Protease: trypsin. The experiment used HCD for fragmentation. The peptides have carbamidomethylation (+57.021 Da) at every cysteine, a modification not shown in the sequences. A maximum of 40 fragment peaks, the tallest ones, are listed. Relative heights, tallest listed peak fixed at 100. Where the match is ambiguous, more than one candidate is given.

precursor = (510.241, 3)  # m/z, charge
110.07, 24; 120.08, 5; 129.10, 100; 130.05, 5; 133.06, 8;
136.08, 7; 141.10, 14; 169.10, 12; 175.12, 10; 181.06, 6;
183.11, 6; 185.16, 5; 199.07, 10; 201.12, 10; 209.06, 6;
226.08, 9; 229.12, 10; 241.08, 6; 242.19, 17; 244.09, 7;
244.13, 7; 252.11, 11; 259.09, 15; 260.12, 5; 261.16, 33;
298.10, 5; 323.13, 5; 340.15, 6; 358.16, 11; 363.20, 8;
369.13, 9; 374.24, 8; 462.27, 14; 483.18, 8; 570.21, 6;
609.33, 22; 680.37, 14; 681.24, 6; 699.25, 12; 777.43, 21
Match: ACHNSEVEEVIKN
Match confidence: firm, 99%
Explained intensity: 27%; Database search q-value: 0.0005; Order not fixed by the main ion series: A1-H3, V7-V10
Explained peaks: 261.16 = y2; 110.07 = Imm-H; 699.25 = b6; 358.16 = internal EVE; 369.13 = b3; 374.24 = y3; 133.06 = y1; 483.18 = b4; 244.13 = y2-17; 681.24 = b6-18; 340.15 = internal EVE-18; 570.21 = b5
Probably co-isolated: ENPAFVSTR (2+, m/z 510.76): 175.12 = y1; 244.09 = b2; 363.20 = y3; 462.27 = y4; 609.33 = y5; 680.37 = y6; 777.43 = y7